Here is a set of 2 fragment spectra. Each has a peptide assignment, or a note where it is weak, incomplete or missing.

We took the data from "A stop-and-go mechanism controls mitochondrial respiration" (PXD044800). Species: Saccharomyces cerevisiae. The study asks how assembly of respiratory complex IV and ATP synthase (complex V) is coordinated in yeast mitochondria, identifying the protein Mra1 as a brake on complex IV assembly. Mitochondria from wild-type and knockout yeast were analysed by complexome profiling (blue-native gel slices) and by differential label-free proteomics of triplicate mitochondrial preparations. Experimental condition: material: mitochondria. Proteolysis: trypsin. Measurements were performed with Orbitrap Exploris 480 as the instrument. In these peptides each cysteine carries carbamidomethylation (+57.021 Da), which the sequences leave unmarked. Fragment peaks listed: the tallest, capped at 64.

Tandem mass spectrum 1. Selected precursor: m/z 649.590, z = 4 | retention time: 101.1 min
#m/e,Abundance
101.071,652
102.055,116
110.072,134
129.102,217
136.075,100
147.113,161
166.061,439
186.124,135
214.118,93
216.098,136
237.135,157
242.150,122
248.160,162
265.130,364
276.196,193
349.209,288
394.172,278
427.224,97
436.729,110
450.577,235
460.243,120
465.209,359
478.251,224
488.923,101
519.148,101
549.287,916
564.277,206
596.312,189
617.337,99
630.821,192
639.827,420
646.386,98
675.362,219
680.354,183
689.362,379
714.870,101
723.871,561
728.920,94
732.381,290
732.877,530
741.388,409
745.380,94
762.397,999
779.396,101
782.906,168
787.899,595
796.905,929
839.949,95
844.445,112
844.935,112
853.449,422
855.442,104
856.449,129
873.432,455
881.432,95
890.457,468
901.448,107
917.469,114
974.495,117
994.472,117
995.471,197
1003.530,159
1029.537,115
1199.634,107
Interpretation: [Formyl]-HVEAVKDRIDSVSQLQNVAETTK
Confidence: 75%
Fragment matches:
mz,ion
147.113,y1
248.160,y2
349.209,y3
478.251,y4
549.287,y5
762.397,y7
890.457,y8
1003.530,y9
166.061,b1
265.130,b2
394.172,b3
465.209,b4
564.277,b5
596.312,b10^2+
639.827,b11^2+
689.362,b12^2+
732.877,b13^2+
488.923,b13^3+
796.905,b14^2+
853.449,b15^2+
917.469,b16^2+
974.495,b17^2+
129.102,y1-H2O
460.243,y4-H2O
745.380,y7-NH3
873.432,y8-NH3
436.729,y8-H2O^2+
630.821,b11-H2O^2+
680.354,b12-H2O^2+
723.871,b13-H2O^2+
787.899,b14-H2O^2+
844.445,b15-H2O^2+
844.935,b15-NH3^2+
237.135,a2
186.124,internal NV-CO
214.118,internal NV
216.098,internal SQ
242.150,internal QL
101.071,imm Q
102.055,imm E
110.072,imm H

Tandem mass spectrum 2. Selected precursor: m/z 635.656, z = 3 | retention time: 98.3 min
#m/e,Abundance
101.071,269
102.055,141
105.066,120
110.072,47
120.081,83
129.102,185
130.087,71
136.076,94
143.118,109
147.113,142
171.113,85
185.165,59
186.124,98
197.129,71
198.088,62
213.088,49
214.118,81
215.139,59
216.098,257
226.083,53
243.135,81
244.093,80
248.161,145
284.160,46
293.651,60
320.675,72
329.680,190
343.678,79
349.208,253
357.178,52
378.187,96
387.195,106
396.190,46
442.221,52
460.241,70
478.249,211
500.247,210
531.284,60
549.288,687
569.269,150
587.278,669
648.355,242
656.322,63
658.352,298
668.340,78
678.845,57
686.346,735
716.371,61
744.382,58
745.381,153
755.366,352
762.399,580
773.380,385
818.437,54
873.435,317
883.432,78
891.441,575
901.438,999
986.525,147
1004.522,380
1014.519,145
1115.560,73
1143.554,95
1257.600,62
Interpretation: DRIDSVSQLQ[Deamidated]NVAETTK
Confidence: 99%
Fragment matches:
mz,ion
147.113,y1
248.161,y2
349.208,y3
478.249,y4
549.288,y5
648.355,y6
762.399,y7
891.441,y8
1004.522,y9
500.247,b4
587.278,b5
686.346,b6
343.678,b6^2+
773.380,b7
387.195,b7^2+
901.438,b8
1014.519,b9
1143.554,b10
1257.600,b11
678.845,b12^2+
129.102,y1-H2O
130.087,y1-NH3
460.241,y4-H2O
531.284,y5-H2O
744.382,y7-H2O
745.381,y7-NH3
873.435,y8-H2O
986.525,y9-H2O
1115.560,y10-NH3
569.269,b5-H2O
668.340,b6-H2O
755.366,b7-H2O
378.187,b7-H2O^2+
883.432,b8-H2O
442.221,b8-H2O^2+
658.352,a6
143.118,internal VA-CO
171.113,internal VA
186.124,internal NV-CO
198.088,internal SQ-H2O
214.118,internal NV
215.139,internal LQ[Deamidated]-CO
216.098,internal SQ
243.135,internal LQ[Deamidated]
244.093,internal Q[Deamidated]N
357.178,internal LQ[Deamidated]N
101.071,imm Q
102.055,imm E